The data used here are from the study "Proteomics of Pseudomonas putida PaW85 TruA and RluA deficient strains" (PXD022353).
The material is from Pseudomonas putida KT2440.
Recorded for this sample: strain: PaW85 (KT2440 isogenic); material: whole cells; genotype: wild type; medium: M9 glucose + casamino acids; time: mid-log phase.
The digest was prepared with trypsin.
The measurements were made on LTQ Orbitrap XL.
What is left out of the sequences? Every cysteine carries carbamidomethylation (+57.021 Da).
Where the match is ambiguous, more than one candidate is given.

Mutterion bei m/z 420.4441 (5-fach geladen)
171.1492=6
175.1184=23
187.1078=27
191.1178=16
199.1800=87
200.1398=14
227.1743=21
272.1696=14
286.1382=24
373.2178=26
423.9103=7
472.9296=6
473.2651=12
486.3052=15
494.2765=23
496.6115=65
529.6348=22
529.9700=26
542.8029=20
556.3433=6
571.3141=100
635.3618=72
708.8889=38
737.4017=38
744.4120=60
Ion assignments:
y1: 175.1184
y2: 272.1696
y3: 373.2178
y4: 486.3052
y6: 737.4017
y8++: 494.2765
y9++: 542.8029
y10++: 571.3141
y11++: 635.3618
y11+++: 423.9103
y12++: 708.8889
y12+++: 472.9296
y13++: 744.4120
y13+++: 496.6115
y14+++: 529.6348
b2: 227.1743
a2: 199.1800
ADV internal: 286.1382
y14+++ 13C: 529.9700
Putative peptide: LIADVVAFKGPHINHLTPR
P(correct): 99%
Modified residues: none
Monoisotopic mass: 2097.1847 Da
Precursor error: -0.3 ppm
Neutral mass: 2097.184 Da